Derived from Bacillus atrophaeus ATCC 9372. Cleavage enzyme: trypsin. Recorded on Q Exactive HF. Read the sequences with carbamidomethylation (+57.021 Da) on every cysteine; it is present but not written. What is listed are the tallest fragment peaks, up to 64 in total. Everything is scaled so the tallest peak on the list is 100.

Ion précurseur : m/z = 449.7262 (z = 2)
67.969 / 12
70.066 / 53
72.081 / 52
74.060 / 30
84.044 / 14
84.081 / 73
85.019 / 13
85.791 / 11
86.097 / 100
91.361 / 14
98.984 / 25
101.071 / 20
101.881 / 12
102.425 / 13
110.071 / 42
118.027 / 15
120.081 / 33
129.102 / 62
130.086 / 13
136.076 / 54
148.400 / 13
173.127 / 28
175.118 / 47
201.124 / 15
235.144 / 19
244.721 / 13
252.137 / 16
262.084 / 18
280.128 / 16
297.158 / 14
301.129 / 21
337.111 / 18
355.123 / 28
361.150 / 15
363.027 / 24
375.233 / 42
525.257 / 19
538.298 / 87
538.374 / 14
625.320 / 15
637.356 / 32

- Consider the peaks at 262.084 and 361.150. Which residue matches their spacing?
  Gap of 99.066 observed, consistent with residue mass 99.068 for valine (V).

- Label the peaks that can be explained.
  Imm-V at 72.081 | Imm-T at 74.060 | Imm-Y at 136.076 | y1 at 175.118 | b2 at 262.084 | b3 at 361.150 | y3 at 375.233 | y4 at 538.298 | y5 at 637.356

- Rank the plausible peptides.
  M(+15.99)NVYTVR - 99%

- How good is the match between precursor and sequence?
  The error is 0.0 ppm, given a calculated m/z of 449.7262.

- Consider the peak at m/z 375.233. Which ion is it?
  The ion at m/z 375.233 is y3, corresponding to the last 3 residues (TVR), charge 1+.

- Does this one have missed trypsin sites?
  The peptide contains none.

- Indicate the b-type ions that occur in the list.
  b2 and b3.